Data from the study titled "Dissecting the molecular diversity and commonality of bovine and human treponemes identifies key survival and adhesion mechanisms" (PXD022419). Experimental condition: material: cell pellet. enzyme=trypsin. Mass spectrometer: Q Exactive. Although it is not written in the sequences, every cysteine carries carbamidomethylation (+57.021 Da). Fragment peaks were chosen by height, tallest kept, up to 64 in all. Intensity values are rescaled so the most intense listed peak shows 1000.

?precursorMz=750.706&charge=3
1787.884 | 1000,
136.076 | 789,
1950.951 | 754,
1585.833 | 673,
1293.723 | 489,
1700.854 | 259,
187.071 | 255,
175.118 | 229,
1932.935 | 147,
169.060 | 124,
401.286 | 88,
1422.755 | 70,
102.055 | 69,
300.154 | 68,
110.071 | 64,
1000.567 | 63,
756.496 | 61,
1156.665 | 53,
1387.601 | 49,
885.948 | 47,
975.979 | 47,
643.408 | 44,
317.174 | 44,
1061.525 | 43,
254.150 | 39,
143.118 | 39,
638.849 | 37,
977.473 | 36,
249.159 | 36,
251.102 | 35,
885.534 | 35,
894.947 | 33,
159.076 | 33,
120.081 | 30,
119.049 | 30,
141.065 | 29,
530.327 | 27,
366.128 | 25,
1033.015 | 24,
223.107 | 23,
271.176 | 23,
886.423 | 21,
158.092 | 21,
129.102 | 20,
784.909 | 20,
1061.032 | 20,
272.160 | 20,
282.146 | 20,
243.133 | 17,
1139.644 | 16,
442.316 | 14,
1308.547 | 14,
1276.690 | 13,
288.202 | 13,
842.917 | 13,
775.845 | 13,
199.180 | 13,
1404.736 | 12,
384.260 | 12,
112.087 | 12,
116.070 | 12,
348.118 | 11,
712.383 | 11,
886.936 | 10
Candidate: EGLYSDYEHRDELLELIR
Estimated confidence: high
Modified residues: none; Chemical formula: C99H152N26O34; Calculated mass: 2249.0964 Da; Intensity explained: 90%; Cleavages seen: 17 of 17; Source protein: Chaperone protein HtpG (htpG, A0AA87NRT2); Position in protein: 398-415
Peak assignments:
  175.118 y1
  288.202 y2
  401.286 y3
  530.327 y4
  643.408 y5
  756.496 y6
  885.534 y7
  1000.567 y8
  1156.665 y9
  1293.723 y10
  1422.755 y11
  1585.833 y12
  1700.854 y13
  1787.884 y14
  1950.951 y15
  975.979 y15^2
  1061.032 y17^2
  187.071 b2
  300.154 b3
  158.092 y1-NH3
  271.176 y2-NH3
  384.260 y3-NH3
  1139.644 y9-NH3
  1276.690 y10-NH3
  638.849 y10-NH3^2
  784.909 y12-NH3^2
  1932.935 y15-H2O
  169.060 b2-H2O
  282.146 b3-H2O
  102.055 a1
  159.076 a2
  272.160 a3
  223.107 int. YS-CO
  243.133 int. EL
  251.102 int. YS
  348.118 int. YSD-H2O
  366.128 int. YSD
  110.071 Imm-H
  112.087 Imm-R-NH3
  136.076 Imm-Y